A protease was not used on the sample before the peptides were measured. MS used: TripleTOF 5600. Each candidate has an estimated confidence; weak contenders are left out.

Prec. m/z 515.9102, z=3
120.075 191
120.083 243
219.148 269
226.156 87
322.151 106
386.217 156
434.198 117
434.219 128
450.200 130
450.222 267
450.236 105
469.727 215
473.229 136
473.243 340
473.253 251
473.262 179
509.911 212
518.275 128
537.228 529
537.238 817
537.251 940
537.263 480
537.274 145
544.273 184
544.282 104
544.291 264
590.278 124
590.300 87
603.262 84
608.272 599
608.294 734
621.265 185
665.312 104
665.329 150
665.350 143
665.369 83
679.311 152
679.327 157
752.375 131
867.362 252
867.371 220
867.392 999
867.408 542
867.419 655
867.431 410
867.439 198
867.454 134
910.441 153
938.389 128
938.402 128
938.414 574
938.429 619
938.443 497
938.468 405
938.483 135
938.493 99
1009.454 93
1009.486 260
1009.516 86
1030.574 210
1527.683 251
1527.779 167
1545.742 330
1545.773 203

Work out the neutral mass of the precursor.
1544.709 Da = 3 × (m/z − 1.00728).

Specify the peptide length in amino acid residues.
13 amino acid residues.

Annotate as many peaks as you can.
* 322.151 = y_2
* 450.222 = y_3
* 537.251 = y_4
* 608.272 = y_5
* 679.327 = y_6
* 665.350 = b_5
* 752.375 = b_6
* 867.392 = b_7
* 434.198 = b_7(2+)
* 938.443 = b_8
* 469.727 = b_8(2+)
* 1009.486 = b_9
* 473.253 = y_4-CH4SO
* 544.291 = y_5-CH4SO
* 590.278 = y_5-H2O
* 386.217 = b_3-NH3
* 219.148 = a_2
* 910.441 = a_8
* 509.911 = parent-H2O(3+)
* 1545.742 = parent
* 518.275 = int(VRFD)
* 120.083 = immonium F

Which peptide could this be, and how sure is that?
FVRFDSDAASQRM[Oxidation]
Confidence: 99%

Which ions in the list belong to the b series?
b5, b6, b7, b8 and b9.

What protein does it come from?
HLA class I histocompatibility antigen, A alpha chain (HLA-A, P04439), residues 57 to 69.

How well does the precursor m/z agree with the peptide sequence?
We calculate m/z 515.9087, so the error is +3.0 ppm.